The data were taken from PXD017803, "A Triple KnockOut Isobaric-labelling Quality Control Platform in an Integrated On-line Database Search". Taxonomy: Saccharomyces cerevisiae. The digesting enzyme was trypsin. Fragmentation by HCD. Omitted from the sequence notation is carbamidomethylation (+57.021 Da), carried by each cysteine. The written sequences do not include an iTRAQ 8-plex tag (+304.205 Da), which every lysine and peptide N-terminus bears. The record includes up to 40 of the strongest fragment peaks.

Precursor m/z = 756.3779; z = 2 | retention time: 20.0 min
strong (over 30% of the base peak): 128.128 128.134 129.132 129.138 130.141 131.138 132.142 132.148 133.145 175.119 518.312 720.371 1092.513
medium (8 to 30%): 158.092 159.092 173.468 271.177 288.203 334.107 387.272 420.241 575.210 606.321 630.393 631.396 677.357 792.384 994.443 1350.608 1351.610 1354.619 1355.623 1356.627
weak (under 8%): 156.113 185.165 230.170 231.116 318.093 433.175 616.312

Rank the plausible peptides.
DWADSDMVIR, probability 99%

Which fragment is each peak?
y1-17 at 158.092, Imm-W at 159.092, y1 at 175.119, MV internal at 231.116, y2-17 at 271.177, y2 at 288.203, DSD internal at 318.093, SDM internal at 334.107, y3 at 387.272, b1 at 420.241, SDMV internal at 433.175, y4 at 518.312, b2 at 606.321, y5-17 at 616.312, b3 at 677.357, y6 at 720.371, b4 at 792.384, b6 at 994.443, y9 at 1092.513

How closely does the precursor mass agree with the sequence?
The computed m/z is 756.3769; the error is therefore +1.3 ppm.

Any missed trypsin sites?
None were missed.

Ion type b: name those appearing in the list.
b1, b2, b3, b4 and b6.

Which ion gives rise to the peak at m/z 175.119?
For m/z 175.119, the assignment is y1: the last residue (R), charge 1+.